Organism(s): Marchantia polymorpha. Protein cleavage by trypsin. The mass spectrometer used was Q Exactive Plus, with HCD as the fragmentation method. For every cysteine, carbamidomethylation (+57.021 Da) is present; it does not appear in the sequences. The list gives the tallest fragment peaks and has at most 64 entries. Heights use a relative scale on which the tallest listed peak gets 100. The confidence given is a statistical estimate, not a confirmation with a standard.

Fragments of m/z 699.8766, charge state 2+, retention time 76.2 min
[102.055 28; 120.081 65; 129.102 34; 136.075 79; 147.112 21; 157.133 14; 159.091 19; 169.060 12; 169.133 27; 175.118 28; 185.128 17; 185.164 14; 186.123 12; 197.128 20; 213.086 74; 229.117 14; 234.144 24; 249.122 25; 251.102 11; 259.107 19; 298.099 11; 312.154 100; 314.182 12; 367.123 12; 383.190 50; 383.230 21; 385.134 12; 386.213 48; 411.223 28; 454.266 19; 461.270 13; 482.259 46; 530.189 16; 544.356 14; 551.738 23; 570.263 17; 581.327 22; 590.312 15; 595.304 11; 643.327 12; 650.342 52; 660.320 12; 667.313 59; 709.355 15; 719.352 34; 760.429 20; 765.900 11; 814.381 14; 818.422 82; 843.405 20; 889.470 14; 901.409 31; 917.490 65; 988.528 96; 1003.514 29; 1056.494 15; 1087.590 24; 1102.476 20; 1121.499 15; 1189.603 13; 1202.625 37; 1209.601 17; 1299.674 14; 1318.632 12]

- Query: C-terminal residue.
  Lysine (K).

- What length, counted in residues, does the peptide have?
  13 residues long.

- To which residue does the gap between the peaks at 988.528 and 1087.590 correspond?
  Between the peaks lies a gap of 99.062, matching valine (V), for which the residue mass is 99.068.

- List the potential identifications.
  VPDVAVVEENLSK
How sure: 0.99
Runners-up: none

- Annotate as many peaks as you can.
  - 147.112: y1+
- 234.144: y2+
- 461.270: y4+
- 590.312: y5+
- 719.352: y6+
- 818.422: y7+
- 917.490: y8+
- 988.528: y9+
- 1087.590: y10+
- 1202.625: y11+
- 1299.674: y12+
- 650.342: y12++
- 197.128: b2+
- 312.154: b3+
- 411.223: b4+
- 482.259: b5+
- 581.327: b6+
- 129.102: y1-H2O+
- 169.133: a2+
- 383.230: a4+
- 454.266: a5+
- 213.086: internal PD
- 229.117: internal VE
- 383.190: internal PDVA
- 102.055: Imm-E